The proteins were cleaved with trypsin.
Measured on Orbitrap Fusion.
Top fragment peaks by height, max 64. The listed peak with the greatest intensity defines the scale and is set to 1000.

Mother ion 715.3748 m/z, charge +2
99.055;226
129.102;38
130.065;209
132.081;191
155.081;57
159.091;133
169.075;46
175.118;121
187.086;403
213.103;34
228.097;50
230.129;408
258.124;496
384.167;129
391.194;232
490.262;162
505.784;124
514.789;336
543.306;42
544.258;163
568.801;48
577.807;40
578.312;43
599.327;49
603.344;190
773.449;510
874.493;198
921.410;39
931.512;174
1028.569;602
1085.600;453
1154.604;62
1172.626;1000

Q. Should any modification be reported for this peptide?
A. None to report.

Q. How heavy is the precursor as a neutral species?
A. 1428.735 Da, calculated as (m/z − 1.00728) × 2.

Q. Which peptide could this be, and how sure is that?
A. AWSGPGTGLLVSER 99%

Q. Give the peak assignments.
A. 175.118 = y1, 391.194 = y3, 490.262 = y4, 603.344 = y5, 773.449 = y7, 874.493 = y8, 931.512 = y9, 1028.569 = y10, 514.789 = y10²⁺, 1085.600 = y11, 543.306 = y11²⁺, 1172.626 = y12, 258.124 = b2, 505.784 = y10-H2O²⁺, 1154.604 = y12-H2O, 577.807 = y12-H2O²⁺, 384.167 = b4-H2O, 230.129 = a2, 155.081 = internal GP, 159.091 = imm. W, 578.312 = y12-H2O²⁺ isotope

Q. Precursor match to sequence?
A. Computed m/z 715.3753, giving -0.8 ppm error.

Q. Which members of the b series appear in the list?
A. b2.

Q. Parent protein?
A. Protein BCCIP homolog (CHLRE_03g200991v5, A0A2K3DZK3), residues 201 to 214.

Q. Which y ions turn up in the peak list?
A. y1, y3, y4, y5, y7, y8, y9, y10, y11 and y12.